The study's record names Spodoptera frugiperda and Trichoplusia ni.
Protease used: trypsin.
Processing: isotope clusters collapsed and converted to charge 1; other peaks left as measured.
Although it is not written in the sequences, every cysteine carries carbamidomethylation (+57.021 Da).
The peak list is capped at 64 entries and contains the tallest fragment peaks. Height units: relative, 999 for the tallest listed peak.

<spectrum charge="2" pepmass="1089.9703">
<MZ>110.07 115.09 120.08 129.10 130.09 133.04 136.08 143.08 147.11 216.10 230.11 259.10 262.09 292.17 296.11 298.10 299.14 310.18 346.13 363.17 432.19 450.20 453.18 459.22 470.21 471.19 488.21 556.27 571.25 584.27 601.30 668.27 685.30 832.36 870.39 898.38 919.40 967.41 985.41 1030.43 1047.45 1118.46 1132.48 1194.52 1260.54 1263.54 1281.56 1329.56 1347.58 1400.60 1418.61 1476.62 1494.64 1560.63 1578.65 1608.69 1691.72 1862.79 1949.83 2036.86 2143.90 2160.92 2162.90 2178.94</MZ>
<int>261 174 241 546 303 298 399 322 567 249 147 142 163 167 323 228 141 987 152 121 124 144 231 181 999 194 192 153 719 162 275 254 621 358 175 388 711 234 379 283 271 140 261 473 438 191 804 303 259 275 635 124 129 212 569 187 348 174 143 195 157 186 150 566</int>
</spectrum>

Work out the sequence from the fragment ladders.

The 2+ precursor ion, m/z 1089.9703, has neutral mass 2177.926 Da.

y ladder (C-terminus first), start = water + proton (19.018):
y1 147.11: +128.09 = K
y2 310.18: +163.07 = Y
y3 470.21: +160.03 = C(+57.02)
y4 571.25: +101.04 = T
y5 685.30: +114.05 = N
y6 832.36: +147.06 = F
y7 919.40: +87.04 = S
y8 1047.45: +128.05 = Q
y9 1194.52: +147.07 = F
y10 1281.56: +87.04 = S
y11 1418.61: +137.05 = H
y12 1578.65: +160.04 = C(+57.02)
y13 1691.72: +113.07 = L/I
y15 1862.79: +171.07 = a gap that fits G + N (order open)
y16 1949.83: +87.04 = S
y17 2036.86: +87.03 = S
From the last y ion to the whole peptide (MH+): 142.07 = a gap consistent with A + A

Series: b; read from: N-terminus; start: a proton (1.007):
b2 143.08: +142.07 = a gap consistent with A + A
b3 230.11: +87.03 = S
b ion 488.21: +258.10 = a gap consistent with E + E
b ion 601.30: +113.09 = L/I
b ion 898.38: +297.08 = a gap that fits C(+57.02) + H (order open)
b ion 985.41: +87.03 = S
b ion 1132.48: +147.07 = F
b ion 1260.54: +128.06 = Q
b ion 1347.58: +87.04 = S
b ion 1494.64: +147.06 = F
b ion 1608.69: +114.05 = N

Combined: [142.07]SS[171.07]LCHSFQSFNTCYK. These steps give only the mass of each gap. Read L as L or I.

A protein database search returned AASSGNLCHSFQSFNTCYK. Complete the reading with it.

142.07: AA, 142.074 by calculation
171.07: GN, 171.064 by calculation
The peptide's calculated mass is 2177.926 Da.

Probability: 0.99
Peak assignments: 110.07 imm(H); 115.09 a2; 120.08 imm(F); 129.10 y1-18; 130.09 y1-17; 133.04 imm(C(cam)); 136.08 imm(Y); 143.08 b2; 147.11 y1; 216.10 int. QS; 230.11 b3; 259.10 int. SGN; 262.09 int. TC; 292.17 y2-18; 298.10 int. CH; 299.14 b4-18; 310.18 y2; 346.13 int. SSGN; 363.17 int. SFQ; 450.20 int. SFQS; 453.18 y3-17; 470.21 y3; 488.21 b6; 571.25 y4; 584.27 b7-17; 601.30 b7; 668.27 y5-17; 685.30 y5; 832.36 y6; 870.39 a9; 898.38 b9; 919.40 y7; 967.41 b10-18; 985.41 b10; 1030.43 y8-17; 1047.45 y8; 1132.48 b11; 1194.52 y9; 1260.54 b12; 1263.54 y10-18; 1281.56 y10; 1329.56 b13-18; 1347.58 b13; 1400.60 y11-18; 1418.61 y11; 1476.62 b14-18; 1494.64 b14; 1560.63 y12-18; 1578.65 y12; 1608.69 b15; 1691.72 y13; 1862.79 y15; 1949.83 y16; 2036.86 y17; 2178.94 precursor